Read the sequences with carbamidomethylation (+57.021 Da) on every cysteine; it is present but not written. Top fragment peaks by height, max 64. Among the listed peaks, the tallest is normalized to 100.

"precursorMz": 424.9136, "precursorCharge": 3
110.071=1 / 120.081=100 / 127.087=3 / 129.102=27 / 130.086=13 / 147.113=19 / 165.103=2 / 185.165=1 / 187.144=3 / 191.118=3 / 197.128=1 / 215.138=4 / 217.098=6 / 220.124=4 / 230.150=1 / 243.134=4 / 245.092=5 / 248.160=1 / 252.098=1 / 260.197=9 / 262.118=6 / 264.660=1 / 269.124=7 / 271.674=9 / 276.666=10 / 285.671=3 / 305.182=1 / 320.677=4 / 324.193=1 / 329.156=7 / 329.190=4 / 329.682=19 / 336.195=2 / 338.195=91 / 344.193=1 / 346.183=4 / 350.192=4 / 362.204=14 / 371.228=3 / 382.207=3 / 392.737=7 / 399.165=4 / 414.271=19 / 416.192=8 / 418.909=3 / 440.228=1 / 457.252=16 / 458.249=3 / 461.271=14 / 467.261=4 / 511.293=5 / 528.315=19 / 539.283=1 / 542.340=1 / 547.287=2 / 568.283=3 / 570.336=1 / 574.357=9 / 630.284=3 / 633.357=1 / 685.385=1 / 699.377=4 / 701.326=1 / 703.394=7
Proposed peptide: RGDKIEIVGGTK - 99%
Calculated mass: 1271.7197 Da
Precursor error: -0.6 ppm
Intensity explained: 31%
Bonds covered: 9 of 11
Residues whose order the peaks leave open: R1-D3
Matched peaks: y1+ +K at 147.113, y2+ +T at 248.160, y3+ +G at 305.182, y4+ +G at 362.204, y5+ +V at 461.271, y6+ +I at 574.357, y7+ +E at 703.394, b3+ +RGD at 329.156, b4+ +K at 457.252, b5+ +I at 570.336, b5++ at 285.671, b6+ +E at 699.377, b6++ at 350.192, y1-H2O+ at 129.102, y1-NH3+ at 130.086, y2-H2O+ at 230.150, y4-H2O+ at 344.193, y7-H2O+ at 685.385, b4-NH3+ at 440.228, b4-H2O++ at 220.124, b5-H2O++ at 276.666, a5+ at 542.340, p-H2O+++ at 418.909, int(KIE) at 371.228

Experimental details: The sample derives from Caenorhabditis elegans. Experimental condition: material: whole animals, neuronal proteins labelled by TurboID; genotype: pkc-1(nj3) loss of function; pan-neuronal TurboID; time: young adult; extract: streptavidin-enriched proteins, total peptides. Proteins were digested with trypsin. Instrument: Q Exactive HF, HCD.